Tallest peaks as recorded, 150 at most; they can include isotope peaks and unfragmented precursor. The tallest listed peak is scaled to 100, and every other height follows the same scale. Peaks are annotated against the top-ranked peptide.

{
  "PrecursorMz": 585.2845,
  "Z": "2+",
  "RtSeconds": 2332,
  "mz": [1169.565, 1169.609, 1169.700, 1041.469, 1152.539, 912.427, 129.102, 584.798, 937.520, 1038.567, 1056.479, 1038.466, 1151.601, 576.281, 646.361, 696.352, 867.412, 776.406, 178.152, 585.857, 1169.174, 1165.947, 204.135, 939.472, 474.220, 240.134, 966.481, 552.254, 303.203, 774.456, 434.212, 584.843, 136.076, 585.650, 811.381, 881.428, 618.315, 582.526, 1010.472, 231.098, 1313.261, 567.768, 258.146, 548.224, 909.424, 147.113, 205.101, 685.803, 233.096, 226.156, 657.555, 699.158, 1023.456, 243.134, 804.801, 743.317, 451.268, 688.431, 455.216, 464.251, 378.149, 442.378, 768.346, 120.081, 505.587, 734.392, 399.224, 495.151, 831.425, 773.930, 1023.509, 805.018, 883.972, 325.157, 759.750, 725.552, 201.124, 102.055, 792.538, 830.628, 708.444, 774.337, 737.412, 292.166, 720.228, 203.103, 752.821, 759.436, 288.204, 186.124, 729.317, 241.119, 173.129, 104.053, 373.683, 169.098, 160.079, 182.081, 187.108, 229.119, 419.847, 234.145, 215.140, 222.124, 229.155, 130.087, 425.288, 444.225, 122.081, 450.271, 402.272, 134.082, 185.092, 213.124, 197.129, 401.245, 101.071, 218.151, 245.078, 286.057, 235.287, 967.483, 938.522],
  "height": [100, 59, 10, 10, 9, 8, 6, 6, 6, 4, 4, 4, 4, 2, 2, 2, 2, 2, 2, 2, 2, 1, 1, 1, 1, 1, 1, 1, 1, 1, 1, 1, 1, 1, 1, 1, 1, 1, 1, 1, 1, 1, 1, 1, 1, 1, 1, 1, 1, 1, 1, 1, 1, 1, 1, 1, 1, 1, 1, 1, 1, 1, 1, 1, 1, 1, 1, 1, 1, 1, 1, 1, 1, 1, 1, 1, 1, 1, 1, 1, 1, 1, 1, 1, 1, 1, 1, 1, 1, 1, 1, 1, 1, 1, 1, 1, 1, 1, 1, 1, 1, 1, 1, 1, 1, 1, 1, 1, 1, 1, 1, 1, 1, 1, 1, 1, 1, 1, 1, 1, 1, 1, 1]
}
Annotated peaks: 288.204 y2, 451.268 y3, 696.352 y5, 811.381 y6, 912.427 y7, 1041.469 y8, 258.146 b2, 474.220 b4, 1038.466 b8, 1023.456 y8-H2O, 240.134 b2-H2O, 241.119 b2-NH3, 1010.472 a8, 576.281 p-H2O++, 1169.565 p, 102.055 immonium E, 104.053 immonium M, 136.076 immonium Y
Top candidate: KETDNMYRL (0.90)
PTMs: none | Formula: C49H80N14O17S | Calculated mass: 1168.5547 Da | Precursor error: -0.2 ppm | Share of listed intensity explained: 46% | Bonds covered: 7 of 8 | Observed mass: 1168.554 Da | Order not fixed by the main ion series: N5-M6

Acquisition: The sample is from Homo sapiens. Immunopeptidomics of the human ECN90 beta-cell line, resting or exposed to interferon-alpha, to see how the cytokine changes the HLA class I peptide repertoire. Only interferon-alpha-treated runs are present in this subset, with biological replicates split into odd and even HPLC fractions. Experimental condition: strain: ECN90 beta-cell line; material: pancreatic beta cells; treatment: interferon-alpha; fraction: odd HPLC fractions pool. Note that the peptides were measured with no protease digestion. Spectrometer: Q Exactive HF.